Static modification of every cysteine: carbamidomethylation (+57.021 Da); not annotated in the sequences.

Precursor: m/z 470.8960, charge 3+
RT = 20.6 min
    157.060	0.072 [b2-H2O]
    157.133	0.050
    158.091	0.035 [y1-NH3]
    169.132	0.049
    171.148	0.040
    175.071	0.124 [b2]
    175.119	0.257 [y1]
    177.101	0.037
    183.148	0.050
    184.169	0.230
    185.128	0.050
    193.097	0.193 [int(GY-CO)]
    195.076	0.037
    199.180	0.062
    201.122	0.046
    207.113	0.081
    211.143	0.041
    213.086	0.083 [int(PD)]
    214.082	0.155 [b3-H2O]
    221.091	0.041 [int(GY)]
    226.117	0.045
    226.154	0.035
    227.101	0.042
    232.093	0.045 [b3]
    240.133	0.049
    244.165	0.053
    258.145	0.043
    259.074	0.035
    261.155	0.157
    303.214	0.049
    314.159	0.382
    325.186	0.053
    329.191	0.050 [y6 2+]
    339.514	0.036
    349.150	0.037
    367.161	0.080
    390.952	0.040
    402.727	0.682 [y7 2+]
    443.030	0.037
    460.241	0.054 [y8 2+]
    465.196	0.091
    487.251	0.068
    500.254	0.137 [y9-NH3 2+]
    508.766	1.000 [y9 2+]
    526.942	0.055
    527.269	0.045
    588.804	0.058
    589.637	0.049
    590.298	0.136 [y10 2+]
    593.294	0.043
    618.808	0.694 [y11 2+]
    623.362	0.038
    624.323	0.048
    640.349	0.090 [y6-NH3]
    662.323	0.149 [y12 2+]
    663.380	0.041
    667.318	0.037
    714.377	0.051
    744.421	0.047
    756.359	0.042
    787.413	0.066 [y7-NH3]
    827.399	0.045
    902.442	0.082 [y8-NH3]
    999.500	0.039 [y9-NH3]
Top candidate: SSGYPDFPRGTAR
P(correct): 0.99
Mods: none
Monoisotopic mass: 1409.6688 Da
Mass error: -1.8 ppm
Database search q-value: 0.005
Neutral mass: 1409.666 Da

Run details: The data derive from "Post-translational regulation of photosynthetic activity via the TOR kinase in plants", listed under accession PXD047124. Species of origin: Nicotiana benthamiana. Sample details: material: leaf; treatment: AZD-8055 (TOR inhibitor); dose: 10 µM. Cleaved with trypsin. MS instrument: Q Exactive | fragmentation: HCD.